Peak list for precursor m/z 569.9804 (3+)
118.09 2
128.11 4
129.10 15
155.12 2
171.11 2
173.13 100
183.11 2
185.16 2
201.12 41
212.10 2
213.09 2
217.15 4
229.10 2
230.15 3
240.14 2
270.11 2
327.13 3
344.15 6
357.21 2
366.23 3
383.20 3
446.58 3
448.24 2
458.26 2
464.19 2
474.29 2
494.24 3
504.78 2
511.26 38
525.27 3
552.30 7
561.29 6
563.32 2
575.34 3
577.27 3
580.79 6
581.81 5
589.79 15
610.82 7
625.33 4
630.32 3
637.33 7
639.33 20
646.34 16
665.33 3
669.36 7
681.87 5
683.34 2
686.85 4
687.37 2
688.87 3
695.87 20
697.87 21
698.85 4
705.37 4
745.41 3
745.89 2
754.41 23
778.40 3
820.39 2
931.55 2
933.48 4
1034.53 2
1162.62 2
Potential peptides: {"TVIGPDGHKEVTKEVV": "secure, 99%"}
Mods: none
Molecular formula: C75H126N20O25
Calculated mass: 1706.9203 Da
Precursor mass error: -0.5 ppm
Intensity explained: 50%
Backbone bonds with an ion: 11 of 15
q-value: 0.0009
Source protein: Fibrinogen alpha chain (FGA, P02671)
Location: 468-483
Precursor neutral mass: 1706.919 Da
Order not fixed by the main ion series: T1-V2, P5-D6, G7-H8, K9-E10
Identified fragments: 118.09 [y1], 171.11 [IG internal], 173.13 [a2], 183.11 [b2-H2O], 201.12 [b2], 213.09 [PD internal], 217.15 [y2], 230.15 [TK internal], 270.11 [GPD internal], 327.13 [GPDG internal], 357.21 [KEV internal], 383.20 [IGPD internal], 458.26 [KEVT internal], 474.29 [y4], 563.32 [y10++], 575.34 [y5], 669.36 [y12++], 681.87 [b13++], 688.87 [y13-H2O++], 697.87 [y13++], 745.41 [y14-H2O++], 745.89 [y14-NH3++], 754.41 [y14++], 931.55 [y8], 1034.53 [b10]

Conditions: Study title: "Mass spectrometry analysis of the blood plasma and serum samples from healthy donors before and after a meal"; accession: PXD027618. Sample organism: Homo sapiens. Sample details: material: blood serum; clinical group: healthy; extract: endogenous peptides (below 10 kDa ultrafiltrate, C18 desalted). Prep note: protease digestion skipped. Spectra were acquired on Q Exactive HF.